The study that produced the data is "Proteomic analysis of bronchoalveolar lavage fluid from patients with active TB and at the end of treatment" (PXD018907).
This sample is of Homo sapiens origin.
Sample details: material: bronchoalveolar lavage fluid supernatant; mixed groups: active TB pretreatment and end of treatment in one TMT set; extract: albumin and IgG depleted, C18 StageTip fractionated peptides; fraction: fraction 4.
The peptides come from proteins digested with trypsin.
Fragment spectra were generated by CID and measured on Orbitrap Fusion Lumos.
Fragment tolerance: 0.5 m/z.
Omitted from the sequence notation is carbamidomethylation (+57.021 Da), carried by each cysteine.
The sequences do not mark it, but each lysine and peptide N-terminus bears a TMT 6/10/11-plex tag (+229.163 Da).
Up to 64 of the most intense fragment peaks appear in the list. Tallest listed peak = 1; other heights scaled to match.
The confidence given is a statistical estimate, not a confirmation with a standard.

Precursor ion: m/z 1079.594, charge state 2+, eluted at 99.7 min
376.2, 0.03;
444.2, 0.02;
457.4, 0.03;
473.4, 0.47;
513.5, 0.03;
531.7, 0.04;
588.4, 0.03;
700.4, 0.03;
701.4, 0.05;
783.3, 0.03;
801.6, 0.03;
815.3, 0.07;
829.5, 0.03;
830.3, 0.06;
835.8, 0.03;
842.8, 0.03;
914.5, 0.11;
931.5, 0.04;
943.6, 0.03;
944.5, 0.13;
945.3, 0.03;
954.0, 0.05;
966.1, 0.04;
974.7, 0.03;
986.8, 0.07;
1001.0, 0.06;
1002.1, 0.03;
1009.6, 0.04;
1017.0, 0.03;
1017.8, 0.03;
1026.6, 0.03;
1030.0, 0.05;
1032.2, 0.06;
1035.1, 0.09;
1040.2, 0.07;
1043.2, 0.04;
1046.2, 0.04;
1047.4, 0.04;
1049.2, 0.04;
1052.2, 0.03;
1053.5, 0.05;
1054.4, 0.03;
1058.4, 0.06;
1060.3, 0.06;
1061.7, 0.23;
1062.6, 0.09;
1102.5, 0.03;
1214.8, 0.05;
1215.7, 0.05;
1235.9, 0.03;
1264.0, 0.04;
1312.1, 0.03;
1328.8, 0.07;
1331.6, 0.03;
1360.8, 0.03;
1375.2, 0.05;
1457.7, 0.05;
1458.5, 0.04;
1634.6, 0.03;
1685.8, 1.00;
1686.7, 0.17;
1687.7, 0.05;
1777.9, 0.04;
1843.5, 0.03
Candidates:
  LWNGEDSALLELDPK [99%]
PTMs: only the fixed ones
Chemical formula: C92[13C]8H158N20[15N]2O30
Theoretical neutral mass: 2157.1723 Da
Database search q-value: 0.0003
Source protein: Mucin-5B (MUC5B, Q9HC84)
Location: 184-198
Species: Homo sapiens
Neutral mass: 2157.173 Da
Residues whose order the peaks leave open: L1-G4, S7-A8
Fragment annotation:
  376.2 y1 +K
  473.4 y2 +P
  588.4 y3 +D
  701.4 y4 +L
  943.6 y6 +LE
  1214.8 y9 +SAL
  700.4 b4
  829.5 b5 +E
  944.5 b6 +D
  1102.5 b8 +SA
  1328.8 b10 +LL
  1457.7 b11 +E
  1685.8 b13 +LD
  801.6 a5
  945.3 b6 M+1
  1686.7 b13 M+1